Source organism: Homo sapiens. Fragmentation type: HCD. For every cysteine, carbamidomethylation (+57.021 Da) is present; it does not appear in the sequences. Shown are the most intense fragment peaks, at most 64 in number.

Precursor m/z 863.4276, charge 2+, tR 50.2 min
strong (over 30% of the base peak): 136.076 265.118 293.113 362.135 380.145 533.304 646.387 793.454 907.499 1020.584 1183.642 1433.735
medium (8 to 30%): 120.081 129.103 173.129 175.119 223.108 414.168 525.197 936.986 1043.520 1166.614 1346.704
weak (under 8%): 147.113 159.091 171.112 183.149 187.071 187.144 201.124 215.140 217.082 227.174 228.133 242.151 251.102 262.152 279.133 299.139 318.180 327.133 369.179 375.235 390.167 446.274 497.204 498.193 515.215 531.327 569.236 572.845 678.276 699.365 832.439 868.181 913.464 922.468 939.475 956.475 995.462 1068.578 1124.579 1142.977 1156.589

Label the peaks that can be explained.
m/z 120.081: Imm-F
m/z 136.076: Imm-Y
m/z 173.129: internal IS-CO
m/z 175.119: y1
m/z 201.124: internal IS
m/z 217.082: internal ES
m/z 223.108: internal SY-CO
m/z 228.133: internal LN
m/z 251.102: internal SY
m/z 262.152: y2
m/z 265.118: a2
m/z 293.113: b2
m/z 299.139: internal YY-CO
m/z 327.133: internal YY
m/z 362.135: b3-H2O
m/z 375.235: y3
m/z 380.145: b3
m/z 414.168: internal SYY
m/z 446.274: y4
m/z 525.197: b4-H2O
m/z 533.304: y5
m/z 646.387: y6
m/z 793.454: y7
m/z 907.499: y8
m/z 1020.584: y9
m/z 1166.614: y10-NH3
m/z 1183.642: y10
m/z 1346.704: y11
m/z 1433.735: y12

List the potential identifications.
  YESYYLNFISAISR: 0.99

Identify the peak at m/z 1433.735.
m/z 1433.735: y12, the last 12 residues (SYYLNFISAISR), charge 1+.

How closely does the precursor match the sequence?
Theoretical m/z = 863.4278, thus error = -0.2 ppm.